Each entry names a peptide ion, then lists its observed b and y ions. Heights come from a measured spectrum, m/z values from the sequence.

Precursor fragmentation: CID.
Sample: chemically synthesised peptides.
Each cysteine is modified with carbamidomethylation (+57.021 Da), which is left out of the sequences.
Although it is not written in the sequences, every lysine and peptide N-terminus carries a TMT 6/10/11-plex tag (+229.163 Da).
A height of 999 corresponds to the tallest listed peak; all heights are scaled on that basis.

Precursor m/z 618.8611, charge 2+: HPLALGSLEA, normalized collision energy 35
332.1816/10 = y3
367.2291/60 = b1
381.2472/30 = b5++
409.7579/80 = b6++
453.2740/140 = b7++
476.2351/30 = y5
509.8160/50 = b8++
574.3373/999 = b9++
577.3660/70 = b3
589.3192/60 = y6
648.4031/90 = b4
660.3563/30 = y7
761.4871/130 = b5
818.5086/40 = b6
870.4931/50 = y9
905.5406/60 = b7
1018.6247/60 = b8

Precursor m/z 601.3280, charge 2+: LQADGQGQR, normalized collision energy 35
175.1190/50 = y1
273.1432/10 = y5++
303.1775/30 = y2
343.2543/100 = b1
360.1990/20 = y3
430.2045/20 = y8++
471.3128/140 = b2
488.2576/40 = y4
542.3500/150 = b3
545.2791/999 = y5
657.3769/889 = b4
660.3060/80 = y6
714.3984/40 = b5
731.3431/80 = y7
842.4570/130 = b6
859.4017/110 = y8
899.4784/50 = b7
1027.5370/120 = b8

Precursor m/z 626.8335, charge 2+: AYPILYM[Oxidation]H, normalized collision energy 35
301.2073/70 = b1
303.1122/190 = y2
395.2018/20 = y6++
464.2707/210 = b2
466.1755/260 = y3
476.7335/40 = y7++
561.3234/50 = b3
579.2595/170 = y4
674.4075/430 = b4
692.3436/20 = y5
787.4915/929 = b5
789.3964/110 = y6
950.5549/649 = b6
952.4597/70 = y7
1097.5903/999 = b7